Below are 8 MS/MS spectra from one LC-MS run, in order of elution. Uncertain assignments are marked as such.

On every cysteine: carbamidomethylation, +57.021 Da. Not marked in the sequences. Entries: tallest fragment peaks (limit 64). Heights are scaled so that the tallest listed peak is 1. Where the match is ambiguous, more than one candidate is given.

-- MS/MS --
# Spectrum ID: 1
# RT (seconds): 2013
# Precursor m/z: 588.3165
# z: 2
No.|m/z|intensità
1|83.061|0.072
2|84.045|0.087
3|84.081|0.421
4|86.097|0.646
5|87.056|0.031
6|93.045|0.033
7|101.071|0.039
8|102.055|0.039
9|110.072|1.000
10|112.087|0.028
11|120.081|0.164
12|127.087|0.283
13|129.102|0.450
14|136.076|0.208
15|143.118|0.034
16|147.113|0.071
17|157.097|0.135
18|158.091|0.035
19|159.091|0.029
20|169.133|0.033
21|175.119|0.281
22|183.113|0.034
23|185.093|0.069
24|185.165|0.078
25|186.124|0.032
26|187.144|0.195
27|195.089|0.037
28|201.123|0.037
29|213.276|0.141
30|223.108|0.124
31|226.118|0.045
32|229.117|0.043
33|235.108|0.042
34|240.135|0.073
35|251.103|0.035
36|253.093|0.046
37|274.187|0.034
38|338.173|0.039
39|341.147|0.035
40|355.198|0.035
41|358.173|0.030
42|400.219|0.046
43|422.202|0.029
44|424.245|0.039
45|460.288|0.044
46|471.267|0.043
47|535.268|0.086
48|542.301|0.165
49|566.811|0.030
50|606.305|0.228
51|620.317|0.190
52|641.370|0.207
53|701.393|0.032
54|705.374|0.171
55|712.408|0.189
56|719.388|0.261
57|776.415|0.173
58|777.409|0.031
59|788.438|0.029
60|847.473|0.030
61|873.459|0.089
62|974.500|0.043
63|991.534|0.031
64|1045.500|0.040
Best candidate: IDK[Carbamyl]AVANM[Oxidation]VR
Match confidence: highly likely, 85%
Explained peaks: imm(L/I) (86.097), imm(N) (87.056), imm(R-NH3) (112.087), y1-NH3 (158.091), y1 (175.119), a2 (201.123), b2 (229.117), y2 (274.187), int. DK[Carbamyl]A (358.173), b3 (400.219), y4-CH4SO (471.267), y4 (535.268), y5 (606.305), b6 (641.370), y6 (705.374), y7-CH4SO (712.408), y7 (776.415), y9-NH3 (1045.500)

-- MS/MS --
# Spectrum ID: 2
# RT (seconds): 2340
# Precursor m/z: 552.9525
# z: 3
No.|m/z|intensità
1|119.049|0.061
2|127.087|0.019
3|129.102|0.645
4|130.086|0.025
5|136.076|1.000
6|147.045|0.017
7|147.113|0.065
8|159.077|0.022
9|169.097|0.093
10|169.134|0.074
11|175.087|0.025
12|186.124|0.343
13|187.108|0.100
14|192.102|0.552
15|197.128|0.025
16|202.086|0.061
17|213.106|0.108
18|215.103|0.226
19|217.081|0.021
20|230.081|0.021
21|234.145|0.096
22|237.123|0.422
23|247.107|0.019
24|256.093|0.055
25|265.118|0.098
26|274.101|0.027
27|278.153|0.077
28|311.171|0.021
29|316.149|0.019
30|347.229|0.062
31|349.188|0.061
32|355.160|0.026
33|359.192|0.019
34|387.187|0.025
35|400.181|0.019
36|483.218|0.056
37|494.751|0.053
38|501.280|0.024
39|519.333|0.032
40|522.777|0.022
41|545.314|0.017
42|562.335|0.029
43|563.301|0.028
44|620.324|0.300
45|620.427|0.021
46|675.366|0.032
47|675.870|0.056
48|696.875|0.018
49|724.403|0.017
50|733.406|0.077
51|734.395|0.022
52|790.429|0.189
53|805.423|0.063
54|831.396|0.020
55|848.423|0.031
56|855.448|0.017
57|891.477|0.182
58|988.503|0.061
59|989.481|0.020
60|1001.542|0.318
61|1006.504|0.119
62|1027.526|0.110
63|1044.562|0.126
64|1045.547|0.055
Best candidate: YTYGKPVNGDLK[Carbamyl]MK
Match confidence: more likely than not, 70%
Explained peaks: y1-H2O (129.102), y1-NH3 (130.086), imm(Y) (136.076), y1 (147.113), a2 (237.123), b2-H2O (247.107), b2 (265.118), y2 (278.153), int. PVN (311.171), int. YGK (349.188), a3 (400.181), int. PVNGD (483.218), y9²⁺ (522.777), y4-NH3 (545.314), y4 (562.335), y12²⁺ (696.875), y6 (734.395), y7-NH3 (831.396), y7 (848.423), y9-NH3 (1027.526), y9 (1044.562)

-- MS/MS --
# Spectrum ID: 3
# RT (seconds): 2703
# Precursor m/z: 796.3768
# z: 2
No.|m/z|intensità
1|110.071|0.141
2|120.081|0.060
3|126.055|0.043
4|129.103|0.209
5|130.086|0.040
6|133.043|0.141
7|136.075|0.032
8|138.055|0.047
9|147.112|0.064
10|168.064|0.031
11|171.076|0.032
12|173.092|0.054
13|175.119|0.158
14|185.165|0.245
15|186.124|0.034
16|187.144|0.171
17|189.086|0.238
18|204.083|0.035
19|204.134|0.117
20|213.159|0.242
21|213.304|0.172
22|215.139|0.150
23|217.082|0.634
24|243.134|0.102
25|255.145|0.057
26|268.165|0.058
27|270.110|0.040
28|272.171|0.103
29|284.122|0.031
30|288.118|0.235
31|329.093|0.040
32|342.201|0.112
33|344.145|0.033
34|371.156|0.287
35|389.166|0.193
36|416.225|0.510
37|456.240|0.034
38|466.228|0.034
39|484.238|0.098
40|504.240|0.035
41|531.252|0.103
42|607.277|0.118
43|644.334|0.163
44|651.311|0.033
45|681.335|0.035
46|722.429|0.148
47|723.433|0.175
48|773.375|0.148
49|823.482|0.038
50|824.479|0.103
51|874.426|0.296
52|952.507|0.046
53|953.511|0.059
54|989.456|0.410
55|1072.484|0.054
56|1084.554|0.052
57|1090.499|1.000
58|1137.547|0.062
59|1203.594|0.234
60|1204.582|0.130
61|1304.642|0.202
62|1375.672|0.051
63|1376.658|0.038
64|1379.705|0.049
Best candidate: SEATLTDTELDGSPR
Match confidence: almost certain, 99%
Explained peaks: int. AT (173.092), y1 (175.119), int. TL-CO (187.144), a2 (189.086), int. TL (215.139), b2 (217.082), int. EL (243.134), y2-NH3 (255.145), b3-H2O (270.110), y2 (272.171), b3 (288.118), b4-H2O (371.156), b4 (389.166), y4 (416.225), b5-H2O (484.238), y5 (531.252), y6 (644.334), y7 (773.375), y8 (874.426), y9 (989.456), y10-H2O (1072.484), y10 (1090.499), y11 (1203.594), y12 (1304.642), y13 (1375.672)

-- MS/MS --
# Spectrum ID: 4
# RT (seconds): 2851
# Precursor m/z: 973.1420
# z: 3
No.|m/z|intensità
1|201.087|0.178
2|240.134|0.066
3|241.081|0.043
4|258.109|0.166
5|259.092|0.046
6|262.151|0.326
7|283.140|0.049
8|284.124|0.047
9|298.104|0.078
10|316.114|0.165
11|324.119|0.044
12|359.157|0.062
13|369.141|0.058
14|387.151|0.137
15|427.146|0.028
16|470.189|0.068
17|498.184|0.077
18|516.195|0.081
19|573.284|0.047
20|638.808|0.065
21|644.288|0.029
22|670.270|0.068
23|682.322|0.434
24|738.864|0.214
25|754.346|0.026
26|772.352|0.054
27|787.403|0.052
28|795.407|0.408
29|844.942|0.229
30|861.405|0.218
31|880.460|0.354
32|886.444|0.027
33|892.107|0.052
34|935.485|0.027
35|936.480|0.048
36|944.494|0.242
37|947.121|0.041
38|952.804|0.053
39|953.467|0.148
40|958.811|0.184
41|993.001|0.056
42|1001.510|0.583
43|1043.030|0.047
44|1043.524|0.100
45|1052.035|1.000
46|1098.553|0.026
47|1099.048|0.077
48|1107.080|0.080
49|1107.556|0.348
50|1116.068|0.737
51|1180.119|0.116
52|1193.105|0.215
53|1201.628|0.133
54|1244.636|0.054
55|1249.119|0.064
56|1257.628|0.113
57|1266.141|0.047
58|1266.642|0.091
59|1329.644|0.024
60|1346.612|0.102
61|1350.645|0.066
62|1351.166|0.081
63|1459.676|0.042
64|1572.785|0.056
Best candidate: AEGEEK[Carbamyl]QTNQAVLISMQRPGSQTESR
Match confidence: highly likely, 90%
Explained peaks: b2 (201.087), int. EE-H2O (241.081), b3 (258.109), int. EE (259.092), y2 (262.151), int. EGE-H2O (298.104), int. EGE (316.114), a4 (359.157), b4-H2O (369.141), b4 (387.151), b5-H2O (498.184), b5 (516.195), y10²⁺ (573.284), y11²⁺ (638.808), b6-NH3 (670.270), y12²⁺ (682.322), y13²⁺ (738.864), y14²⁺ (795.407), y15²⁺ (844.942), y8 (861.405), y16²⁺ (880.460), y17-H2O²⁺ (935.485), y17²⁺ (944.494), y18-NH3²⁺ (993.001), y18²⁺ (1001.510), y19-H2O²⁺ (1043.030), y19-NH3²⁺ (1043.524), y19²⁺ (1052.035), y20-NH3²⁺ (1107.556), y20²⁺ (1116.068), y21-NH3²⁺ (1193.105), y21²⁺ (1201.628), y22-NH3²⁺ (1257.628), y22²⁺ (1266.141), y22²⁺+i (1266.642), y12-NH3 (1346.612), y24-NH3²⁺ (1350.645), y13-NH3 (1459.676), y14-NH3 (1572.785)

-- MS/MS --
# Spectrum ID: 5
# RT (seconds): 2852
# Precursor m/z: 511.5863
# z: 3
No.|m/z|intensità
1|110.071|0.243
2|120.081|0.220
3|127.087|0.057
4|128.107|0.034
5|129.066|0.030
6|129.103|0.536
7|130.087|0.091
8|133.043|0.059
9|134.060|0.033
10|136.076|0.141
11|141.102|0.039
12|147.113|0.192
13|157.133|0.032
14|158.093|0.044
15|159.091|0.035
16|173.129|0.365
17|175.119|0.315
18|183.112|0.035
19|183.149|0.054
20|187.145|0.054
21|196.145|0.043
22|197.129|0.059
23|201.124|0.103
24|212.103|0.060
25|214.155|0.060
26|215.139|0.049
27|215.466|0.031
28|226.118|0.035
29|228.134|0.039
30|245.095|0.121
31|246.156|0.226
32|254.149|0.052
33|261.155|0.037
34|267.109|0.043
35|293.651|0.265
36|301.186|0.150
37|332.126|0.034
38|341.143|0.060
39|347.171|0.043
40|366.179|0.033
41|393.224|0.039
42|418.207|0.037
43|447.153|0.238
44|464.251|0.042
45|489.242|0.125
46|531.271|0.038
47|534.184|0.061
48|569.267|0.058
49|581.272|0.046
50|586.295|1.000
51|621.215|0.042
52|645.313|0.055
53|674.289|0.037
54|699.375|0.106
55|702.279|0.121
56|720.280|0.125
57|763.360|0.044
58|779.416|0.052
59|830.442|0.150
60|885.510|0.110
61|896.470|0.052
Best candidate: SPM[Oxidation]SDSVLLPNEAR selected as M+1
Match confidence: almost certain, 98%
Explained peaks: y1-NH3 (158.093), y1 (175.119), y2 (246.156), y5²⁺ (293.651), b3 (332.126), int. PNE (341.143), int. PM[Oxidation]SD (447.153), y4 (489.242), b5 (534.184), y5-NH3 (569.267), y5 (586.295), b6 (621.215), y6 (699.375), b7-H2O (702.279), b7 (720.280)

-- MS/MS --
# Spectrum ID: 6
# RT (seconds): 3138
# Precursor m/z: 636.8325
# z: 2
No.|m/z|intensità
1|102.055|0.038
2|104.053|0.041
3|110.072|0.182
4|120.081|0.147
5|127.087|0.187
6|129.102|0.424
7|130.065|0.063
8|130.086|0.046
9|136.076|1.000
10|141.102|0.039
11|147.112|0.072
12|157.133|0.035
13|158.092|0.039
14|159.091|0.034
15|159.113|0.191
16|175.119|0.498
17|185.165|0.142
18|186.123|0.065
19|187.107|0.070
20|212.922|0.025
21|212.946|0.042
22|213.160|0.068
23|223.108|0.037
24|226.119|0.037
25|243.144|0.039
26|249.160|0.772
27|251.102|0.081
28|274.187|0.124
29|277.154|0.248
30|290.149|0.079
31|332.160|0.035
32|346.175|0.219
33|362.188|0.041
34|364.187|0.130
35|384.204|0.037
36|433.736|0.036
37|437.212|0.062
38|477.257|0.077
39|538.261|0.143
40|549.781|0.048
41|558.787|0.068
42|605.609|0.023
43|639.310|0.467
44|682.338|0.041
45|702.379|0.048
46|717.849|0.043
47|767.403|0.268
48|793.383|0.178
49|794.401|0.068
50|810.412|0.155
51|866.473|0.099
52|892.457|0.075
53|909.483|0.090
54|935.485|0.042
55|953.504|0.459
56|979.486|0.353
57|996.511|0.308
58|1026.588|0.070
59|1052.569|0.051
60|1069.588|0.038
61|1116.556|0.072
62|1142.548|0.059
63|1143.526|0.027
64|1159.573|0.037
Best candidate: unassigned

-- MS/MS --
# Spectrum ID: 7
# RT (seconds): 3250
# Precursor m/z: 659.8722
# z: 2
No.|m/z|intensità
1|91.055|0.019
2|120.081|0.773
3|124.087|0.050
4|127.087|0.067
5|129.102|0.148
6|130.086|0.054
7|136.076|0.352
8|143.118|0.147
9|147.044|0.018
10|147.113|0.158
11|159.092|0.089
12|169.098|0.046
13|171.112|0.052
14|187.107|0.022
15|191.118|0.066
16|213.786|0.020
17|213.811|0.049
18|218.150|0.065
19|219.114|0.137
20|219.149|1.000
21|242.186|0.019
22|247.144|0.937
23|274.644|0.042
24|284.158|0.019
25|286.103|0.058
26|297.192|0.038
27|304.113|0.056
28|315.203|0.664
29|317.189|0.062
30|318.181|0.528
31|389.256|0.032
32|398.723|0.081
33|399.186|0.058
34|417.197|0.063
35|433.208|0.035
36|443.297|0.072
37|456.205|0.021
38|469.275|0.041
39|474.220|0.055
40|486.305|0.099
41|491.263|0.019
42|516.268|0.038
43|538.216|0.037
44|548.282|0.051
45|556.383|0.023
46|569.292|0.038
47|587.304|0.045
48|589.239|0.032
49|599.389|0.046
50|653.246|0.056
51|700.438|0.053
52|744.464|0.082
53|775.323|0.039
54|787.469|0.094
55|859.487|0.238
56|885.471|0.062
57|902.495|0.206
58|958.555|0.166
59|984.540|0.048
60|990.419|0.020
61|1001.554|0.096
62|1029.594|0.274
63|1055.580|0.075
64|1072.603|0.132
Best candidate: VFAVDSTLK[Carbamyl]PAK
Match confidence: highly likely, 90%
Explained peaks: imm(F) (120.081), y1-H2O (129.102), y1-NH3 (130.086), int. AV-CO (143.118), y1 (147.113), int. PA (169.098), int. AV (171.112), int. FA-CO (191.118), y2 (218.150), int. FA (219.114), a2 (219.149), b2 (247.144), int. DST-H2O (286.103), y3-H2O (297.192), int. DST (304.113), y3 (315.203), b3 (318.181), int. DSTL (417.197), int. FAVD (433.208), y4-NH3 (469.275), y4 (486.305), y5 (599.389), y6 (700.438), y7 (787.469), y8-NH3 (885.471), y8 (902.495), y9-NH3 (984.540), y9 (1001.554), y10-NH3 (1055.580), y10 (1072.603)

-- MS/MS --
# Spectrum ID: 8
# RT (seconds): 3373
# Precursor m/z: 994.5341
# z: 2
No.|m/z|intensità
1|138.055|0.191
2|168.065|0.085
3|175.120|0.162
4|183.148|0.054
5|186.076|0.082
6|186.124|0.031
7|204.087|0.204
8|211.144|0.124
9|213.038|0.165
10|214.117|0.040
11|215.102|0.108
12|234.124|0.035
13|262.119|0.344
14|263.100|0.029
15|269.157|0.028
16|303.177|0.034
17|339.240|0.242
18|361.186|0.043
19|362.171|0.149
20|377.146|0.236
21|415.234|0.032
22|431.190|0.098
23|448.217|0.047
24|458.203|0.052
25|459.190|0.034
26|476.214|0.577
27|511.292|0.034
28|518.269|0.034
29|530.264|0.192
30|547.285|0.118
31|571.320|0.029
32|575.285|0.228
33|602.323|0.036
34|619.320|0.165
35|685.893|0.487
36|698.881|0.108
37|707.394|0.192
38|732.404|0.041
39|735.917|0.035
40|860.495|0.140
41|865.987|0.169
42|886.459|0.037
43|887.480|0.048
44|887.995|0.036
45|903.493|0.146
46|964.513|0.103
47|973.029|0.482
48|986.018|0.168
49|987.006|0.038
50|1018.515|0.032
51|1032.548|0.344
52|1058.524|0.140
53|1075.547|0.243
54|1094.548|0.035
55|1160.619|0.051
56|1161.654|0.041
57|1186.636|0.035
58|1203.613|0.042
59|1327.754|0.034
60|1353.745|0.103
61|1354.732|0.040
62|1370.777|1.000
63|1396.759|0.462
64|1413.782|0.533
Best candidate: VDFNVPLKGDK[Carbamyl]ITNTQR
Match confidence: more likely than not, 70%
Other candidates: VDFNVPLK[Carbamyl]GDKITNTQR - less likely, 15%
Positional isomers that this scan does not fully resolve.
Explained peaks, taking the likeliest candidate: y1 (175.120), b2 (215.102), y2 (303.177), int. PLK (339.240), int. FNV (361.186), b3 (362.171), int. DFN (377.146), a4 (448.217), b4-H2O (458.203), b4-NH3 (459.190), b4 (476.214), y4 (518.269), a5 (547.285), b5 (575.285), y10²⁺ (602.323), y5 (619.320), y12-NH3²⁺ (698.881), y12²⁺ (707.394), y6 (732.404), y7-NH3 (886.459), y15²⁺ (887.480), y7 (903.493), p-NH3²⁺ (986.018), y8 (1018.515), y9-NH3 (1058.524), y9 (1075.547), y10-NH3 (1186.636), y12-NH3 (1396.759), y12 (1413.782)

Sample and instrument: Sample origin: Dreissena polymorpha. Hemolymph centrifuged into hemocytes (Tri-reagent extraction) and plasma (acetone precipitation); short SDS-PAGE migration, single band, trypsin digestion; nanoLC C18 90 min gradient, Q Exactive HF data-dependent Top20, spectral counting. The protease here was trypsin. Acquisition was done on Q Exactive HF.